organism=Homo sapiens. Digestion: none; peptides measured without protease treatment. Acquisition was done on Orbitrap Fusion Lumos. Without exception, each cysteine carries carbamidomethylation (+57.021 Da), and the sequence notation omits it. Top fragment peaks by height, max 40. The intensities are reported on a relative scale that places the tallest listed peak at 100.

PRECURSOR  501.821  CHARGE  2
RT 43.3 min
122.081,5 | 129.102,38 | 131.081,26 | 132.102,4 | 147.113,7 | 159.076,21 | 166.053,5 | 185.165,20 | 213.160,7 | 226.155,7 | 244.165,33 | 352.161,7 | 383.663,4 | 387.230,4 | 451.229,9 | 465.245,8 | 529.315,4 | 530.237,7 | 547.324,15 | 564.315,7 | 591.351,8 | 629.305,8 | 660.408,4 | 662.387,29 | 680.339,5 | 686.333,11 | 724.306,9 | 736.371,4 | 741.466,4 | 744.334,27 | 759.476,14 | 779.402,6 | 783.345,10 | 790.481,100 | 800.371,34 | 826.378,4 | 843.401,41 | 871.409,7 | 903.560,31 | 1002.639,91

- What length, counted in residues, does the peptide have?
  Its length is 9 residues.

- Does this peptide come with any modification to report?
  No, there is none to report.

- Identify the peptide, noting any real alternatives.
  {"VLKAFTVPK": "99%"}

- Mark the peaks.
  147.113 -> y1; 244.165 -> y2; 591.351 -> y5; 662.387 -> y6; 790.481 -> y7; 903.560 -> y8; 213.160 -> b2; 660.408 -> b6; 759.476 -> b7; 129.102 -> y1-H2O; 226.155 -> y2-H2O; 387.230 -> y7-NH3++; 741.466 -> b7-H2O; 185.165 -> a2; 1002.639 -> p
Likely also present: SAVDVHINM(ox), 2+, precursor 501.24. Ions: 159.076 -> b2; 166.053 -> y1; 530.237 -> y4; 629.305 -> y5; 744.334 -> y6; 843.401 -> y7